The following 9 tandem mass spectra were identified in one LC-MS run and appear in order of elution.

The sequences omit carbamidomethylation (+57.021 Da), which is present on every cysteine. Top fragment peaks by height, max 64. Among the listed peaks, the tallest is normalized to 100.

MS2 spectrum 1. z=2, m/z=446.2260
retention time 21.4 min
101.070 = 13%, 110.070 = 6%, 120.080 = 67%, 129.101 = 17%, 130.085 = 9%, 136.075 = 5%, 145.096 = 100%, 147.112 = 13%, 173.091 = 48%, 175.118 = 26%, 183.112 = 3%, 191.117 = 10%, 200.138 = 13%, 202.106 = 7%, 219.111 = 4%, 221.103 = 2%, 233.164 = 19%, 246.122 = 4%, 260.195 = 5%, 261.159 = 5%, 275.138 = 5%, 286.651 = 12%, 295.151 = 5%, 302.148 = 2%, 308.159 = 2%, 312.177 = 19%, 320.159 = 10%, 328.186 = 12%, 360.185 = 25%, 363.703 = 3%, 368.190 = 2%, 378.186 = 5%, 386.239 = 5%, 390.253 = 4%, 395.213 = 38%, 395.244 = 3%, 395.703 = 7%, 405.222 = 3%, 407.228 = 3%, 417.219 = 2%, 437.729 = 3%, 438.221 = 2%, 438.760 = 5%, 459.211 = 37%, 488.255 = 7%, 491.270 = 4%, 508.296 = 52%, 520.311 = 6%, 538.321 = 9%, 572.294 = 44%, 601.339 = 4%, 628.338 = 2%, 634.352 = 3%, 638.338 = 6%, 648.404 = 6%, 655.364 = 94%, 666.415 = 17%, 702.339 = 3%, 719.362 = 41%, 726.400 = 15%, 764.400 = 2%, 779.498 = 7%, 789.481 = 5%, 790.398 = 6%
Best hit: TAFLM[+15.9949]HR (prob. 99%)
Modified residues: oxidation on M5
Chemical formula: C39H62N12O10S
Interpreted peaks: y1 175.12, y2 312.18, y3 459.21, y4 572.29, y4^2+ 286.65, y5 719.36, y5^2+ 360.19, y6 790.40, y6^2+ 395.70, b2 173.09, b3 320.16, y2-NH3 295.15, y3-CH4SO 395.21, y4-CH4SO 508.30, y5-CH4SO 655.36, y5-NH3 702.34, y5-CH4SO^2+ 328.19, y6-CH4SO 726.40, y6-CH4SO^2+ 363.70, b3-H2O 302.15, a2 145.10, AF-CO internal 191.12, AF internal 219.11, FL-CO internal 233.16, FL internal 261.16, imm H 110.07, imm F 120.08

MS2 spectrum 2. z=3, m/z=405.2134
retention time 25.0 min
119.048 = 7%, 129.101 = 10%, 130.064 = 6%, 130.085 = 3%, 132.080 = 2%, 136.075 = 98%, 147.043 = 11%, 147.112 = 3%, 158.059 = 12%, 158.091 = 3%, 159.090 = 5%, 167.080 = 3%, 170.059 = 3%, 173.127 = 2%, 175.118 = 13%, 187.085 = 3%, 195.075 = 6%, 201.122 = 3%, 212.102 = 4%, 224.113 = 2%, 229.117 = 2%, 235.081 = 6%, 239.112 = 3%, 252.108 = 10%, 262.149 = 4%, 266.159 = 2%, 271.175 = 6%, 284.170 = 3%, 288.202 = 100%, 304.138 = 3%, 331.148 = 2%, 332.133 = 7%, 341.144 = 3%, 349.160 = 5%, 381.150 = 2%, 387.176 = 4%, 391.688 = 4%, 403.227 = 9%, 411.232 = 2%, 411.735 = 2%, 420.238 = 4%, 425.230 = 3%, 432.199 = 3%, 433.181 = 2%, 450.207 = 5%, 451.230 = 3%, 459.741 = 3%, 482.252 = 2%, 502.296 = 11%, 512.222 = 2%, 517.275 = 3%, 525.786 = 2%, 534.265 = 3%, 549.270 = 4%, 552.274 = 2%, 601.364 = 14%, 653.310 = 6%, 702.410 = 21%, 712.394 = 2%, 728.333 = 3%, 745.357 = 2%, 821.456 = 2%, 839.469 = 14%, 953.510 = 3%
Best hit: YPNHTVVDLR (prob. 99%)
Modified residues: none
Chemical formula: C54H84N16O16
Interpreted peaks: y1 175.12, y2 288.20, y3 403.23, y4 502.30, y5 601.36, y6 702.41, y7 839.47, y7^2+ 420.24, y8 953.51, y9^2+ 525.79, b4 512.22, y1-NH3 158.09, y2-NH3 271.18, y7-H2O 821.46, y7-H2O^2+ 411.23, y9-NH3^2+ 517.28, TV-CO internal 173.13, TV internal 201.12, PN internal 212.10, NH-CO internal 224.11, DL internal 229.12, HT internal 239.11, NH internal 252.11, PNH internal 349.16, PNHT internal 450.21, imm Y 136.08

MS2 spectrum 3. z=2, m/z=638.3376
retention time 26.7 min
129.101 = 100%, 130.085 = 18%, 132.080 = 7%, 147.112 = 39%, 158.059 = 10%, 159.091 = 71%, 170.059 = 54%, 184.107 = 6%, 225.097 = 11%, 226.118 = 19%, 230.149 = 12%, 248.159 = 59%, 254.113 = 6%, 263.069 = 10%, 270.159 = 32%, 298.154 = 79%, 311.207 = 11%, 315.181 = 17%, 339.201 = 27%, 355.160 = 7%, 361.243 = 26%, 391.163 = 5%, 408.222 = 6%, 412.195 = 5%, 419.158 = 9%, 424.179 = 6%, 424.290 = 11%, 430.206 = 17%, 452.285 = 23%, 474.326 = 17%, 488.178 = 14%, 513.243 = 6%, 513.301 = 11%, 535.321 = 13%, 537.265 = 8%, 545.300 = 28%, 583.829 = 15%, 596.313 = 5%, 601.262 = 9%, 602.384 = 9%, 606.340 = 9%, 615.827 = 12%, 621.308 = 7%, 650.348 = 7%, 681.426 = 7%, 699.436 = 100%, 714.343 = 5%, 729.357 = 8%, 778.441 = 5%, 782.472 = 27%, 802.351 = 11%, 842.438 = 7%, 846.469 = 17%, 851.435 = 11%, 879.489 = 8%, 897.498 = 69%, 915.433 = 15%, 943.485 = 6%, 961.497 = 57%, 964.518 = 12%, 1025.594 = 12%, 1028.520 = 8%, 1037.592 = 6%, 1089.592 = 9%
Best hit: WKDM[+15.9949]PGALLTK (prob. 99%)
Modified residues: oxidation on M4
Chemical formula: C58H94N14O16S
Interpreted peaks: y1 147.11, y2 248.16, y3 361.24, y4 474.33, y6 602.38, y7 699.44, y8 846.47, y9 961.50, y10 1089.59, y10^2+ 545.30, b2 315.18, b3 430.21, b7 802.35, b8 915.43, b9 1028.52, y1-H2O 129.10, y1-NH3 130.09, y2-H2O 230.15, y7-H2O 681.43, y8-CH4SO 782.47, y9-CH4SO 897.50, y9-H2O 943.49, y10-CH4SO 1025.59, y10-CH4SO^2+ 513.30, b2-NH3 298.15, b3-H2O 412.20, b4-CH4SO 513.24, b8-CH4SO 851.44, b9-CH4SO 964.52, precursor-CH4SO^2+ 606.34, PGA internal 226.12, DM[+15.9949] internal 263.07, PGAL internal 339.20, KDM[+15.9949] internal 391.16, PGALL internal 452.29, imm W 159.09

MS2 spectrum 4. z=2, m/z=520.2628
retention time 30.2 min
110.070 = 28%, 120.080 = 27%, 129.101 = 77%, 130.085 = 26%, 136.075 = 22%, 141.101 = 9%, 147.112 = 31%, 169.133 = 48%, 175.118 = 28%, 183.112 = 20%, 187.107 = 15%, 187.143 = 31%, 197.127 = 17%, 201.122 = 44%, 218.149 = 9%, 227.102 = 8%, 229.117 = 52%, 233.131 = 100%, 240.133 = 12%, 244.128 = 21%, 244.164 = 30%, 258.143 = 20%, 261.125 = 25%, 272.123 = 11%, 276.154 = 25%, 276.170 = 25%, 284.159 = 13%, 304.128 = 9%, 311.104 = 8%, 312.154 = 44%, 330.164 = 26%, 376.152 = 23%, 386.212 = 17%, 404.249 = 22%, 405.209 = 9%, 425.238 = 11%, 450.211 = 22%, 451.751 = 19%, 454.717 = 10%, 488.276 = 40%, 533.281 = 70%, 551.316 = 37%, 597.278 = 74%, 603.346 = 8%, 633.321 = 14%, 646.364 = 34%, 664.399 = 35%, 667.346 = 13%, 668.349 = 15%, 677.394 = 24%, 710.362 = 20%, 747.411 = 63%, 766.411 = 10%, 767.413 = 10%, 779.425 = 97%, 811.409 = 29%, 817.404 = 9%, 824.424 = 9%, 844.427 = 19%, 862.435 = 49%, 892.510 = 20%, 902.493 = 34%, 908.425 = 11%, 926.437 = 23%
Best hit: IDTLFQM[+15.9949]R (prob. 99%)
Modified residues: oxidation on M7
Chemical formula: C45H74N12O14S
Interpreted peaks: y1 175.12, y3 450.21, y4 597.28, y5 710.36, y6 811.41, y7 926.44, b2 229.12, b3 330.16, y3-CH4SO 386.21, y4-CH4SO 533.28, y5-CH4SO 646.36, y6-CH4SO 747.41, y7-CH4SO 862.44, y7-H2O 908.43, y7-H2O^2+ 454.72, b3-H2O 312.15, b4-H2O 425.24, a2 201.12, imm F 120.08

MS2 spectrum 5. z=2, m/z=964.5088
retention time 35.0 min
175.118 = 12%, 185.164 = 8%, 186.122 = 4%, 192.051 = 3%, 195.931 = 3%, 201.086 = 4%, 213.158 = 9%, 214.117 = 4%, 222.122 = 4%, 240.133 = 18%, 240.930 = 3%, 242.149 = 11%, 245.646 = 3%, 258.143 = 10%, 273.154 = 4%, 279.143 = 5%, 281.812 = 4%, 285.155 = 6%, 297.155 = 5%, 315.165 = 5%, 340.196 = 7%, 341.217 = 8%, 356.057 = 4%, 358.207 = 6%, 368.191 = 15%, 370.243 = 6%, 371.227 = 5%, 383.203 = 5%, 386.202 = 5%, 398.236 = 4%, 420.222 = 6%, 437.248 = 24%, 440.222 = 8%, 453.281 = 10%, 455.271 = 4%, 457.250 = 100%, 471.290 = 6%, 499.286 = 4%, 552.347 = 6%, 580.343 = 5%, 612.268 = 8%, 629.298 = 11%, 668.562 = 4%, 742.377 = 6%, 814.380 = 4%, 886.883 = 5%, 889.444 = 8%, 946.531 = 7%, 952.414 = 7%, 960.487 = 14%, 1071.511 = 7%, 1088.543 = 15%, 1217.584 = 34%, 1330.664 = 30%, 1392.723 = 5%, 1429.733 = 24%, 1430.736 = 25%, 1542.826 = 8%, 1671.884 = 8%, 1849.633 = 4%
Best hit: EKGAIVIEQAFLGDGPQR (prob. 99%)
Modified residues: none
Chemical formula: C85H138N24O27
Interpreted peaks: y1 175.12, y4 457.25, y6 629.30, y7 742.38, y8 889.44, y9 960.49, y10 1088.54, y11 1217.58, y12 1330.66, y13 1429.73, y14 1542.83, b2 258.14, b3 315.17, b4 386.20, b5 499.29, y3-NH3 383.20, y4-NH3 440.22, y6-NH3 612.27, y10-NH3 1071.51, b2-H2O 240.13, b3-H2O 297.16, b4-H2O 368.19, b6-H2O 580.34, a4 358.21, a5 471.29, IV-CO internal 185.16, KG internal 186.12, IV internal 213.16, GAI internal 242.15, GAIV internal 341.22, KGAI internal 370.24, y13 iso1 1430.74

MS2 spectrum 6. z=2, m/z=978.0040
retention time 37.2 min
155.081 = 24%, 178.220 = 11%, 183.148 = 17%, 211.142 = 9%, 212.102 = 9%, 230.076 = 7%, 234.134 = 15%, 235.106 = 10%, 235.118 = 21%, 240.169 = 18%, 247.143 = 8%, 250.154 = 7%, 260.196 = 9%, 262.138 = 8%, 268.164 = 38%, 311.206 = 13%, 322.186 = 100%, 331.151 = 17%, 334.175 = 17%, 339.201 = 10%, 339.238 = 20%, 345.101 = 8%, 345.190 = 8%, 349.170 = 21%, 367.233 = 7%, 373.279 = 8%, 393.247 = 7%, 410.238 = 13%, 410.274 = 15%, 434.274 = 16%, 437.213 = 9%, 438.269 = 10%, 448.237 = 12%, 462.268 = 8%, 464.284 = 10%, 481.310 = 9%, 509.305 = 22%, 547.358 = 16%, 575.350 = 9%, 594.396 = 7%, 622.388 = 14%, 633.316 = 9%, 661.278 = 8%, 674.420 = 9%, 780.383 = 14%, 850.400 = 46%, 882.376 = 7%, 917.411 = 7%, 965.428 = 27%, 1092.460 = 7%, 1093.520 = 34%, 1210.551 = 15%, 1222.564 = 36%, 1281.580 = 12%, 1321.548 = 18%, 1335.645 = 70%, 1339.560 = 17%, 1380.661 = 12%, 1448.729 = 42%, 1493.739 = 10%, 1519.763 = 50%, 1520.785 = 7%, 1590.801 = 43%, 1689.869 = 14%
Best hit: KSFVIVASDLDFNAVSDK (prob. 90%)
Modified residues: none
Chemical formula: C88H139N21O29
Interpreted peaks: y2 262.14, y3 349.17, y4 448.24, y6 633.32, y7 780.38, y11 1210.55, y12 1281.58, y13 1380.66, y14 1493.74, b4 462.27, b5 575.35, b6 674.42, b3-H2O 345.19, a4 434.27, a5 547.36

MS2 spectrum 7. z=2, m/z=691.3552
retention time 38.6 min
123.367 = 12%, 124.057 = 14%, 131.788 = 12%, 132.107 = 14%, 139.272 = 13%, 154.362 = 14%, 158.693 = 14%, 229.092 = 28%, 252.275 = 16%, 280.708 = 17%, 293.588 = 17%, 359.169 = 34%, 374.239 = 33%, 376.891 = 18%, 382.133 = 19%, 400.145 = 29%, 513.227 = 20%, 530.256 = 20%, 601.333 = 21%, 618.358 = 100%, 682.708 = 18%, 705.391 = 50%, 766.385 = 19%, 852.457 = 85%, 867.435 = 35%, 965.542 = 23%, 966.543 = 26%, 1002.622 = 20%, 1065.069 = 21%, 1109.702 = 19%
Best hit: STNNLFSPFNLK (prob. 90%)
Modified residues: none
Chemical formula: C63H96N16O19
Interpreted peaks: y3 374.24, y5 618.36, y6 705.39, y7 852.46, y8 965.54, b5 530.26, y5-NH3 601.33, b4-NH3 400.15, b5-NH3 513.23, NN internal 229.09, PFN internal 359.17, y8 iso1 966.54

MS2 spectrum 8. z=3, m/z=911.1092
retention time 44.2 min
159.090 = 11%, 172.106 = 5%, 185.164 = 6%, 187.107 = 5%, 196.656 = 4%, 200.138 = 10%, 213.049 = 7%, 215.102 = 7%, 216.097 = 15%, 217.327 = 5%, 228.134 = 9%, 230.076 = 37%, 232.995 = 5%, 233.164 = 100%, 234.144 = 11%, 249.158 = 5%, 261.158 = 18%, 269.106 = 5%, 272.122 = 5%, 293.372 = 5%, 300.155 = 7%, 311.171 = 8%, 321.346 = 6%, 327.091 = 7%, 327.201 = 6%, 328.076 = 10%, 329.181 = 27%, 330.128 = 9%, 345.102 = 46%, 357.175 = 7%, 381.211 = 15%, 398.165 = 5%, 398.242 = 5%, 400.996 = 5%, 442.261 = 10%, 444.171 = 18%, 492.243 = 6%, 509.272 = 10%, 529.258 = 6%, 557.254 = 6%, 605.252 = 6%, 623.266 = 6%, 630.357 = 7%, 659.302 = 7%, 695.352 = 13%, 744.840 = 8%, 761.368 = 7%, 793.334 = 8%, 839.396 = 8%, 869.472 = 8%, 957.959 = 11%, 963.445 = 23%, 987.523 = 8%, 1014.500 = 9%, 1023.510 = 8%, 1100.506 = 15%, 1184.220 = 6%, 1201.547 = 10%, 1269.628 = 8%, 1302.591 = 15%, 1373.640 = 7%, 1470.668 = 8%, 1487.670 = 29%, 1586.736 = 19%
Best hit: FINDDVLTNLVNATTHHMWQFSK (prob. 99%)
Modified residues: none
Chemical formula: C123H183N33O36S
Interpreted peaks: y2 234.14, y3 381.21, y4 509.27, y5 695.35, y7 963.45, y8 1100.51, y9 1201.55, y10 1302.59, y11 1373.64, y12 1487.67, y13 1586.74, y16^2+ 957.96, y17^2+ 1014.50, b2 261.16, b5 605.25, y4-NH3 492.24, y12-NH3 1470.67, a2 233.16, DV-CO internal 187.11, IN-CO internal 200.14, DV internal 215.10, TN internal 216.10, IN internal 228.13, ND internal 230.08, HM internal 269.11, LTN-H2O internal 311.17, NLV internal 327.20, LTN internal 329.18, DDV internal 330.13, NDD internal 345.10, LTNL internal 442.26, NDDV internal 444.17, imm W 159.09

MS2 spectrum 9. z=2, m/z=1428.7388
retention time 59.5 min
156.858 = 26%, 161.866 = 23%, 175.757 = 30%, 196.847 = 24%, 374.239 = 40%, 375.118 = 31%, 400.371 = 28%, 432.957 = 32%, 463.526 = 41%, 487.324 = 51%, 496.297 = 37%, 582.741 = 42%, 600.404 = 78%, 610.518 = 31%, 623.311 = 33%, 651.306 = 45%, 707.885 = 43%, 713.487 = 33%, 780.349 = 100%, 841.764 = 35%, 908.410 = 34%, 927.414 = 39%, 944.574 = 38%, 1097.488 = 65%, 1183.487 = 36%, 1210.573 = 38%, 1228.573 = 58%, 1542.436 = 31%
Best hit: IEGVDHEFSTISGVVEDVTEIILNLK (prob. 90%)
Modified residues: none
Chemical formula: C127H206N30O44
Interpreted peaks: y3 374.24, y4 487.32, y5 600.40, y6 713.49, b6 651.31, b7 780.35, b8 927.41, b11 1228.57, b10-H2O 1097.49, b11-H2O 1210.57, a6 623.31

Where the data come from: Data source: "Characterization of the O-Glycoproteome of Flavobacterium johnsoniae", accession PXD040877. The sample analysed here came from Flavobacterium johnsoniae UW101. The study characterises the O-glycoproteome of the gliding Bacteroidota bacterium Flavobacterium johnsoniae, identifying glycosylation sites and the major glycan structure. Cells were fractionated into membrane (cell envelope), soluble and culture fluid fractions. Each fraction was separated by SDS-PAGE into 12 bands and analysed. Experimental condition: strain: UW101; material: soluble fraction; extract: SDS-PAGE gel bands, trypsin digest. Digestion of the proteins employed trypsin. MS used: Orbitrap Fusion Lumos.